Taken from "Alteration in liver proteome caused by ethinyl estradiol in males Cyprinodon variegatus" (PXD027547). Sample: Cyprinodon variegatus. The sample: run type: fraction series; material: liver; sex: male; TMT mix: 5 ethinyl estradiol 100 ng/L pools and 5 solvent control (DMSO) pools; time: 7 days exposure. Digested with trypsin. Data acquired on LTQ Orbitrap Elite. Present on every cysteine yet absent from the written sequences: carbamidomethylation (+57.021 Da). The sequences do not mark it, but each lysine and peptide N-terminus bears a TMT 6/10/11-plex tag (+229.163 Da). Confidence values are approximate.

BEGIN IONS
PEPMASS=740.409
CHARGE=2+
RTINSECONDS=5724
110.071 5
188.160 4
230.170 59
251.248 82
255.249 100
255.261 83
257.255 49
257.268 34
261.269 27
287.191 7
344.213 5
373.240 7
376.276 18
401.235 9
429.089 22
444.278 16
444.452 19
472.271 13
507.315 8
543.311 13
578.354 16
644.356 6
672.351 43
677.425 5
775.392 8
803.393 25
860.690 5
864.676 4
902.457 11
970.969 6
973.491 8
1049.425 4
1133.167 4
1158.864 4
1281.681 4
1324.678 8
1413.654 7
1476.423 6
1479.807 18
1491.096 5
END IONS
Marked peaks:
tag ion: 230.170
b1: 287.191
a2: 373.240
y1: 376.276
b2: 401.235
a3: 444.278
b3: 472.271
y2: 507.315
b4: 543.311
y3: 578.354
a5: 644.356
b5: 672.351
y4: 677.425
a6: 775.392
b6: 803.393
b7: 902.457
b8: 973.491
parent: 1479.807
Best hit: GNAAEMVAMK
P(correct): 0.99
Calculated mass: 1478.7991 Da | Share of listed intensity explained: 37% | Cleavages seen: 9 of 9 | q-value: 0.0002 | Protein: Sec1 family domain containing 1 (A0A3Q2DUM2) | Residues whose order the peaks leave open: none